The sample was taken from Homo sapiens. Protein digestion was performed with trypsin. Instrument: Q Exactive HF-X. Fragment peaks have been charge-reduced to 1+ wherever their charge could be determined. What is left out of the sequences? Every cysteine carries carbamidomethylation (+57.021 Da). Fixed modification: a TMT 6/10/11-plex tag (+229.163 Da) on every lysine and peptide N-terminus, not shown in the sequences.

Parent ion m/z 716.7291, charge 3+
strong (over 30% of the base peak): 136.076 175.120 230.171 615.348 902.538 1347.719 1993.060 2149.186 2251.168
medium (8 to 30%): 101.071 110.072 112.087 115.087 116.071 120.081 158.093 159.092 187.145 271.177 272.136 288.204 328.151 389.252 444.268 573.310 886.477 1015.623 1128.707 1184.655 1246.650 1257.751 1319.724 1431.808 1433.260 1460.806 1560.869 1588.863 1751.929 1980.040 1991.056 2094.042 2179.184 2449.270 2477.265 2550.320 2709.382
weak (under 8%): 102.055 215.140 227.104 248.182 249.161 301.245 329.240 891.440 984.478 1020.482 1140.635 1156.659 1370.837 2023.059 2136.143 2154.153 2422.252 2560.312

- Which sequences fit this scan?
  AEKDLLELSCNELR
Confidence: confident

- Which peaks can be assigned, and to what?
  immonium E 102.055 | immonium R-NH3 112.087 | y1-NH3 158.093 | y1 175.120 | tag ion 230.171 | y2-NH3 271.177 | y2 288.204 | y7 891.440 | b4 902.538 | b5 1015.623 | y8 1020.482 | b6 1128.707 | y10 1246.650 | b7 1257.751 | b8 1370.837

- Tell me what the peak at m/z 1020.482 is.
  m/z 1020.482: y8, the last 8 residues (ELSCNELR), charge 1+.

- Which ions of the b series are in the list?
  b4, b5, b6, b7 and b8.

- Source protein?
  Cytospin-B (SPECC1, Q5M775), residues 589 to 602.

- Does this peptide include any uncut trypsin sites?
  The missed-cleavage count is 1, with no cut after K3.